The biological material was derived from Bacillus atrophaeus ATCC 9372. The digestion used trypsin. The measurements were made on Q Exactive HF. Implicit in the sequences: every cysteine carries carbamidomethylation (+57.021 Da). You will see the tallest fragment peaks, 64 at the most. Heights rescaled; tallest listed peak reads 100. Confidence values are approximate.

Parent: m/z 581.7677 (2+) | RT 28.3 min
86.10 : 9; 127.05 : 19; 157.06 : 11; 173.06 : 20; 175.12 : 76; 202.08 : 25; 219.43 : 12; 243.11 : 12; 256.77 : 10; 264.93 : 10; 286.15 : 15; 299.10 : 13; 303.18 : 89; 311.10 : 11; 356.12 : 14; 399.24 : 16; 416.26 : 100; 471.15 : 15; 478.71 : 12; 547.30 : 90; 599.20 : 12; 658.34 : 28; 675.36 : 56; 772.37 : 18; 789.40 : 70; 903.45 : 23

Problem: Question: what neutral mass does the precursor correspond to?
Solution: 1161.521 Da; that is (m/z − 1.00728) times 2.

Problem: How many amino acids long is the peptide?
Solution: Number of residues: 10.

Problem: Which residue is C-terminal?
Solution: R (arginine).

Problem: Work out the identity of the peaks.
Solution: [(175.12, "y1"), (303.18, "y2"), (416.26, "y3"), (547.30, "y4"), (675.36, "y5"), (789.40, "y6"), (903.45, "y7"), (173.06, "b2"), (286.15, "y2-17"), (399.24, "y3-17"), (658.34, "y5-17"), (772.37, "y6-17"), (356.12, "b4-18"), (471.15, "b5-17"), (599.20, "b6-17"), (202.08, "int. SN"), (243.11, "int. NQ"), (86.10, "immonium L/I")]

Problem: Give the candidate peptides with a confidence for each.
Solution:
  GDSNNQMLQR (high)

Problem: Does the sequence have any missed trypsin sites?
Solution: Count: 0.

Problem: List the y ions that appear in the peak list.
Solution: y1, y2, y3, y4, y5, y6 and y7.